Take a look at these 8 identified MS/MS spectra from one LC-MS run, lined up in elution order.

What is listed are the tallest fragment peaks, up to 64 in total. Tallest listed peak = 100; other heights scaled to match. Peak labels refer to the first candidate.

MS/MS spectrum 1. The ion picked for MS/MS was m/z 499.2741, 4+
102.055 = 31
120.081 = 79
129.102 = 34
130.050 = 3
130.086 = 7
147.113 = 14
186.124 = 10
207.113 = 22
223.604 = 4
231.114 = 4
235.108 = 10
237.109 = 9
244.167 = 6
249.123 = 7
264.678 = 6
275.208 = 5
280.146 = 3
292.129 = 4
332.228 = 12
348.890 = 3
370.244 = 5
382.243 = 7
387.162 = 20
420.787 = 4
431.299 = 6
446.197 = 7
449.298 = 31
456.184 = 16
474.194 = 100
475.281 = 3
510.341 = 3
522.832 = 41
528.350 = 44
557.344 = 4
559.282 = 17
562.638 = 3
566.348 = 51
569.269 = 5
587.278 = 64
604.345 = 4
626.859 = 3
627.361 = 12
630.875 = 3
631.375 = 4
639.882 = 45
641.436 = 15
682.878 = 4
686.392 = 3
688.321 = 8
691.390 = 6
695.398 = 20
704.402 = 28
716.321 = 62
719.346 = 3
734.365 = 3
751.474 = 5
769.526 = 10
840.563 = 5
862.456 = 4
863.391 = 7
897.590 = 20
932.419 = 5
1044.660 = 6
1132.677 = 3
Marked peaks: 147.113 [y1] | 275.208 [y2] | 332.228 [y3] | 431.299 [y4] | 528.350 [y5] | 264.678 [y5^2] | 641.436 [y6] | 769.526 [y7] | 840.563 [y8] | 420.787 [y8^2] | 897.590 [y9] | 449.298 [y9^2] | 1044.660 [y10] | 522.832 [y10^2] | 348.890 [y10^3] | 566.348 [y11^2] | 639.882 [y12^2] | 704.402 [y13^2] | 387.162 [b3] | 474.194 [b4] | 587.278 [b5] | 716.321 [b6] | 863.391 [b7] | 129.102 [y1-H2O] | 130.086 [y1-NH3] | 557.344 [y11-H2O^2] | 630.875 [y12-H2O^2] | 631.375 [y12-NH3^2] | 695.398 [y13-H2O^2] | 456.184 [b4-H2O] | 569.269 [b5-H2O] | 932.419 [b8-H2O] | 446.197 [a4] | 559.282 [a5] | 688.321 [a6] | 186.124 [GK internal] | 207.113 [FS-CO internal] | 235.108 [FS internal] | 292.129 [SFG internal] | 370.244 [GAKL internal] | 382.243 [PVGK internal] | 102.055 [immonium E] | 120.081 [immonium F]
Assignment: RDDSLEFSFGAKLPVGKK (confidence 0.99)
Calculated mass: 1993.0633 Da | Matched intensity: 90%

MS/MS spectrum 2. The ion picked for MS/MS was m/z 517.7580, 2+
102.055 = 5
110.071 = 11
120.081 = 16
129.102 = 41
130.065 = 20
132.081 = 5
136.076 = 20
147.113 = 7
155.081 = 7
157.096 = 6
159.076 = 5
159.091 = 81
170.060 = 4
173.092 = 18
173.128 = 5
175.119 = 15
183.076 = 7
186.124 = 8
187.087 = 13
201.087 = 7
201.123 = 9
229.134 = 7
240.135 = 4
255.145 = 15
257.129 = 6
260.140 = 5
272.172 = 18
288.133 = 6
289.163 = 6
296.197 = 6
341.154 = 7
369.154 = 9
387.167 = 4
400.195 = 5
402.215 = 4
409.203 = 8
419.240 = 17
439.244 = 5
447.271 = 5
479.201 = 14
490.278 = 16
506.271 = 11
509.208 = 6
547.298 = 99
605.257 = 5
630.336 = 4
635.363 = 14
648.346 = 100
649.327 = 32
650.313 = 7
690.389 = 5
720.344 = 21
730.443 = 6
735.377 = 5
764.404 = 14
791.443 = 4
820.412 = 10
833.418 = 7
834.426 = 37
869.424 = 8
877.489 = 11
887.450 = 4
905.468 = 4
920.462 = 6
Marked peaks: 175.119 [y1] | 272.172 [y2] | 419.240 [y3] | 490.278 [y4] | 547.298 [y5] | 648.346 [y6] | 834.426 [y7] | 905.468 [y8] | 201.087 [b2] | 387.167 [b3] | 255.145 [y2-NH3] | 402.215 [y3-NH3] | 630.336 [y6-H2O] | 409.203 [y7-NH3^2] | 887.450 [y8-H2O] | 183.076 [b2-H2O] | 369.154 [b3-H2O] | 102.055 [a1] | 173.092 [a2] | 159.076 [TG internal] | 260.140 [WT-CO internal] | 288.133 [WT internal] | 120.081 [immonium F] | 159.091 [immonium W]
Assignment: EAWTGAFPR (confidence 0.99)
Calculated mass: 1033.4981 Da | Matched intensity: 56%

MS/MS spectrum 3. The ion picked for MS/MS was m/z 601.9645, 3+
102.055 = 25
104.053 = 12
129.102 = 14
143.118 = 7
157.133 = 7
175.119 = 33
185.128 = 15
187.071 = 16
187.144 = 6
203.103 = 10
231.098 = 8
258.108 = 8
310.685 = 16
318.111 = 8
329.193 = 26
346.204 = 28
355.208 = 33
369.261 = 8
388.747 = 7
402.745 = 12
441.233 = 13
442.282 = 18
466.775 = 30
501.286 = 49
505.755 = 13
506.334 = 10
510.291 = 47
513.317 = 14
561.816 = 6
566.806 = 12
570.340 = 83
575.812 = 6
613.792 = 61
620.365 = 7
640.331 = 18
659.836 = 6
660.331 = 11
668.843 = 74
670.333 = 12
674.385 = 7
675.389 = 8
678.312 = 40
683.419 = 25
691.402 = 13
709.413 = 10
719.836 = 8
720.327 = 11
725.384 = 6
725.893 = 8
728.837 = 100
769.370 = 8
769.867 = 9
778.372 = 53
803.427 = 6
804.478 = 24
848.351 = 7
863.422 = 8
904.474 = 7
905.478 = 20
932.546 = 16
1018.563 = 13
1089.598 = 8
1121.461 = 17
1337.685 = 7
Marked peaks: 175.119 [y1] | 329.193 [y3] | 442.282 [y4] | 513.317 [y5] | 570.340 [y6] | 683.419 [y7] | 187.071 [b2] | 258.108 [b3] | 1121.461 [b11] | 318.111 [DAM internal] | 102.055 [immonium E] | 104.053 [immonium M]
Assignment: ADAMKMAESGELGALGPR (confidence 0.99)
Calculated mass: 1802.8655 Da | Matched intensity: 23%
Apparently also in the isolation window: RLVHNALQSMEGIVTESEEGDSRYKR (5+), giving 369.261 [b3] | 620.365 [b5] | 691.402 [b6] | 709.413 [y5] | 932.546 [b8]

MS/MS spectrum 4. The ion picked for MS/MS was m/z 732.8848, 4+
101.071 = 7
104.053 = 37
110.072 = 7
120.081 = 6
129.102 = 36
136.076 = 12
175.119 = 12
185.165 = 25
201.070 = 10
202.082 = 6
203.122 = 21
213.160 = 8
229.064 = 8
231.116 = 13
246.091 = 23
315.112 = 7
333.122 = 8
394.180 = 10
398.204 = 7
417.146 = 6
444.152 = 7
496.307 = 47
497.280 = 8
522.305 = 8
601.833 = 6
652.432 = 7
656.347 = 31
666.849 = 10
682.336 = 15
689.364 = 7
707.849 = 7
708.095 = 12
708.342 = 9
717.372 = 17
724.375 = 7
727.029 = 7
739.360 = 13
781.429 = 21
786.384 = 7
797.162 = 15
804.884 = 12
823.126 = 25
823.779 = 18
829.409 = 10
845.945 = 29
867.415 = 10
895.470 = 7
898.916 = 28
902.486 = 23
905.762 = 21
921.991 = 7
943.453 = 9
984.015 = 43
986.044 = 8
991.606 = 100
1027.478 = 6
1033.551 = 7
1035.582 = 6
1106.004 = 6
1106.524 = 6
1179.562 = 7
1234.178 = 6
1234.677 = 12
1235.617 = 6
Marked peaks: 175.119 [y1] | 652.432 [y5] | 991.606 [y8] | 496.307 [y8^2] | 921.991 [y15^2] | 986.044 [y16^2] | 1035.582 [y17^2] | 1234.178 [y21^2] | 823.126 [y21^3] | 246.091 [b2] | 333.122 [b3] | 229.064 [b2-NH3] | 315.112 [b3-H2O] | 444.152 [b4-H2O] | 398.204 [PSNV internal] | 101.071 [immonium Q] | 104.053 [immonium M] | 110.072 [immonium H] | 120.081 [immonium F] | 136.076 [immonium Y] | 1234.677 [y21^2 isotope]
Assignment: MNSEPSNVVKFYNGEQIPLELHKVR (confidence 0.90)
Calculated mass: 2927.4964 Da | Matched intensity: 38%

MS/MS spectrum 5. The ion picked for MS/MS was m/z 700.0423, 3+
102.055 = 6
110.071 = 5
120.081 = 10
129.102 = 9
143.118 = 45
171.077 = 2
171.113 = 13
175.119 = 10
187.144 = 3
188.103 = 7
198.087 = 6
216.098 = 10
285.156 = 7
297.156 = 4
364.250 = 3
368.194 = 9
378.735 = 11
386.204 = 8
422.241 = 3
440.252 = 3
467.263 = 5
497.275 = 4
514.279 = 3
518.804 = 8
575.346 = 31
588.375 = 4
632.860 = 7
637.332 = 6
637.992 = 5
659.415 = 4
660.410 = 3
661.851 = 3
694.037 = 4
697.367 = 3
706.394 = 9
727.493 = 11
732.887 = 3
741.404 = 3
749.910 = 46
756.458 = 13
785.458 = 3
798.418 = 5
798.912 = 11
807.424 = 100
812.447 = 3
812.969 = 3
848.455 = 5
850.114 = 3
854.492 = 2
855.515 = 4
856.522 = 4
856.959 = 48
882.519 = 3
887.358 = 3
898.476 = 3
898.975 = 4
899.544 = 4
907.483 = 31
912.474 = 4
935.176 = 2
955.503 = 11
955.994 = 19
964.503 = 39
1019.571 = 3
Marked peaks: 175.119 [y1] | 727.493 [y6] | 364.250 [y6^2] | 899.544 [y8] | 518.804 [y9^2] | 575.346 [y10^2] | 632.860 [y11^2] | 706.394 [y12^2] | 749.910 [y13^2] | 807.424 [y14^2] | 856.959 [y15^2] | 907.483 [y16^2] | 964.503 [y17^2] | 171.113 [b2] | 285.156 [b3] | 386.204 [b4] | 882.519 [y8-NH3] | 1019.571 [y9-NH3] | 741.404 [y13-NH3^2] | 798.418 [y14-H2O^2] | 798.912 [y14-NH3^2] | 898.476 [y16-H2O^2] | 898.975 [y16-NH3^2] | 955.503 [y17-H2O^2] | 955.994 [y17-NH3^2] | 368.194 [b4-H2O] | 467.263 [b5-H2O] | 143.118 [a2] | 694.037 [precursor-H2O^3] | 188.103 [NT-CO internal] | 198.087 [NT-H2O internal] | 216.098 [NT internal] | 110.071 [immonium H] | 120.081 [immonium F]
Assignment: GINTVDSFDIHGDIVALRR (confidence 0.99)
Calculated mass: 2097.0967 Da | Matched intensity: 81%

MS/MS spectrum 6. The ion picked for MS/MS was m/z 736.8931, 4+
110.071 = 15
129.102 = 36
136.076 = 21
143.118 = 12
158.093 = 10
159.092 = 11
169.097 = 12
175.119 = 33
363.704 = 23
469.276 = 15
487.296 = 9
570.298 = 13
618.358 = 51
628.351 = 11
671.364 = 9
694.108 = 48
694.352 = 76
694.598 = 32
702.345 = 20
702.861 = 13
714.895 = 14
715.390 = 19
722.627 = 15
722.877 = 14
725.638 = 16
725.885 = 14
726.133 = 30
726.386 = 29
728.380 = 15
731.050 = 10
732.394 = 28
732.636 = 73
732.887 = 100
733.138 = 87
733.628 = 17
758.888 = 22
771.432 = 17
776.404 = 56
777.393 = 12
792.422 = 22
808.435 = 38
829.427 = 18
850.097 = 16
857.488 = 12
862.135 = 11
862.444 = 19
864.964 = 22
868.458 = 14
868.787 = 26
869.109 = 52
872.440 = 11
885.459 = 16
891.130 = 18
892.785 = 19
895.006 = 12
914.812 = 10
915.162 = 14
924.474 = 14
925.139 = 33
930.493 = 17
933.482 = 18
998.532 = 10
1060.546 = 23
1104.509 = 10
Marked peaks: 175.119 [y1] | 618.358 [y6] | 933.482 [y9] | 702.345 [y13^2] | 758.888 [y14^2] | 808.435 [y15^2] | 864.964 [y16^2] | 930.493 [y17^2] | 1060.546 [y19^2] | 792.422 [y21^3] | 868.458 [y23^3] | 570.298 [b5] | 363.704 [b6^2] | 714.895 [b12^2] | 771.432 [b13^2] | 628.351 [b16^3] | 671.364 [b17^3] | 776.404 [b20^3] | 891.130 [b24^3] | 158.093 [a2] | 732.394 [precursor-H2O^4] | 732.636 [precursor-NH3^4] | 136.076 [immonium Y] | 732.887 [precursor-NH3^4 isotope] | 733.138 [precursor-NH3^4 2nd isotope] | 868.787 [y23^3 isotope]
Assignment: NARLDRVPYMLVLGQREAEDGTVSVR (confidence 0.99)
Calculated mass: 2943.5349 Da | Matched intensity: 51%

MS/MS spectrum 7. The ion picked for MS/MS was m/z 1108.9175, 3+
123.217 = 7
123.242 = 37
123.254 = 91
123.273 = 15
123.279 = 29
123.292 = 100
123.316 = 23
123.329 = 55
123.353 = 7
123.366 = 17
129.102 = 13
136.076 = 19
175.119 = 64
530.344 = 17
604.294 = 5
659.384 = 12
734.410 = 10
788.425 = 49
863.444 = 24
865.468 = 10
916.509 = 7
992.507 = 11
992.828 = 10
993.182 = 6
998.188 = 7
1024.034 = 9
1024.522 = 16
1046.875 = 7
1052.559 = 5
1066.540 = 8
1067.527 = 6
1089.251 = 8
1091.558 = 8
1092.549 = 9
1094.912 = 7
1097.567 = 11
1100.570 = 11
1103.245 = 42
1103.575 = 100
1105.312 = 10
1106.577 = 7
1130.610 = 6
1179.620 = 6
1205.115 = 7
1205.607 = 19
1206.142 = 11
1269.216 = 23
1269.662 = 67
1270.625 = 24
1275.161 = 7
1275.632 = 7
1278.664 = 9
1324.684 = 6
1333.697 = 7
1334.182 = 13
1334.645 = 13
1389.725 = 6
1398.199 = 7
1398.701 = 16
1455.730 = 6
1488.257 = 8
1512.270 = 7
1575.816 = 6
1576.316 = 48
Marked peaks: 175.119 [y1] | 530.344 [y4] | 659.384 [y5] | 788.425 [y6] | 1278.664 [y10] | 1205.115 [y21^2] | 916.509 [b8] | 1024.034 [b19^2] | 1398.199 [b25^2] | 1575.816 [b28^2] | 1324.684 [b24-H2O^2] | 1103.245 [precursor-NH3^3] | 136.076 [immonium Y] | 1103.575 [precursor-NH3^3 isotope] | 1205.607 [y21^2 isotope] | 1398.701 [b25^2 isotope]
Assignment: IGYPVMVRPSFVLGGRGMEVIYDEENLKR (confidence 0.90)
Calculated mass: 3323.7159 Da | Matched intensity: 31%

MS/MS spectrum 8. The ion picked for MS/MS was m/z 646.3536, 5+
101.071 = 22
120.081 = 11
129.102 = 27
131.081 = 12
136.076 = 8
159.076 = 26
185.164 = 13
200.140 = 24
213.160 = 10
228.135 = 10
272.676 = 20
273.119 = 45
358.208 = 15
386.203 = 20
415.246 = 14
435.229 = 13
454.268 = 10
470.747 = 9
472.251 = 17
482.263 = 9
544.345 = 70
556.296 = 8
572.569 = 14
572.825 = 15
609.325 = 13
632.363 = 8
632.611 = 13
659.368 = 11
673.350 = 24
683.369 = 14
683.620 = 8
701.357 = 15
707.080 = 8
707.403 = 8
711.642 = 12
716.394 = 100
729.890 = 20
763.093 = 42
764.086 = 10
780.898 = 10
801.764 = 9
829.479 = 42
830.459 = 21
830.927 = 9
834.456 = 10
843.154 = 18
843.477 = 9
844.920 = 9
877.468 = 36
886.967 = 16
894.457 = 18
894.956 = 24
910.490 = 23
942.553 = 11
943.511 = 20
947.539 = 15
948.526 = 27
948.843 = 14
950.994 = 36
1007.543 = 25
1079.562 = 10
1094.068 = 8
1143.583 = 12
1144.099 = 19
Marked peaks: 544.345 [y5] | 272.676 [y5^2] | 659.368 [y6] | 716.394 [y7] | 829.479 [y8] | 415.246 [y8^2] | 942.553 [y9] | 763.093 [y20^3] | 834.456 [y22^3] | 877.468 [y23^3] | 910.490 [y24^3] | 159.076 [b2] | 273.119 [b3] | 386.203 [b4] | 1079.562 [b19^2] | 1143.583 [b20^2] | 129.102 [y1-H2O] | 200.140 [y2-H2O] | 482.263 [b5-NH3] | 729.890 [b13-H2O^2] | 131.081 [a2] | 358.208 [a4] | 185.164 [LV-CO internal] | 213.160 [LV internal] | 228.135 [NI internal] | 101.071 [immonium Q] | 120.081 [immonium F] | 136.076 [immonium Y]
Assignment: TGNILVEVDPKYFRPAEVEQLLGDPTKAK (confidence 0.90)
Calculated mass: 3226.7238 Da | Matched intensity: 56%

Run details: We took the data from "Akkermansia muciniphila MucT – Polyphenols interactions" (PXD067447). Organism: Akkermansia muciniphila ATCC BAA-835. For digestion, trypsin was used. Peptides were fragmented with HCD and the spectra were recorded on Orbitrap Exploris 480.